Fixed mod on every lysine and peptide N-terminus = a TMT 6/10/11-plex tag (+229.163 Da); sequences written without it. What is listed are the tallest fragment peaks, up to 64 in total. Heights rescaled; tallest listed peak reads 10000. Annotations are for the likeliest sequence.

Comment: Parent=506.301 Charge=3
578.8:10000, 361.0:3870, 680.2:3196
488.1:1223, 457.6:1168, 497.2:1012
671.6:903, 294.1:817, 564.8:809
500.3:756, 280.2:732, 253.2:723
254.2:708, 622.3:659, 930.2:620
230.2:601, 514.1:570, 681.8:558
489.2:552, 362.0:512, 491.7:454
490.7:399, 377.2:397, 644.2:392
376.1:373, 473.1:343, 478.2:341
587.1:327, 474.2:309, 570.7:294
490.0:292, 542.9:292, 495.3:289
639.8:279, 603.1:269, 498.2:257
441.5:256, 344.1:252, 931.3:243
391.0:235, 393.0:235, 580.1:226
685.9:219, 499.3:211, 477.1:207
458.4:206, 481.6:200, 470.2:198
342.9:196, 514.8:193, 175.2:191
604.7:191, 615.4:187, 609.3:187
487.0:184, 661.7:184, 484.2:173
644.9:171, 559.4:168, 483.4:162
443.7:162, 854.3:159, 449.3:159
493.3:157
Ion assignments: 361.0 y2, 603.1 y4, 930.2 y7, 294.1 b1++, 457.6 b4++, 578.8 b6++, 671.6 b7++, 344.1 y2-NH3, 473.1 y3-NH3, 362.0 y2 M+1, 931.3 y7 M+1
Candidate sequences:
#1 KPTEIEWR - 0.99
Intensity explained: 47% | Species: Homo sapiens | Measured neutral mass: 1515.881 Da | Order not shown by the fragments: P2-E4, I5-E6

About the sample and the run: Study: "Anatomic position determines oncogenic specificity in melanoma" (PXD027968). The specimen is from Homo sapiens. Enzymatic digestion was performed using trypsin. Spectra were recorded on Orbitrap Fusion Lumos using CID fragmentation. Low-resolution MS/MS; allow 0.5 m/z on fragment masses.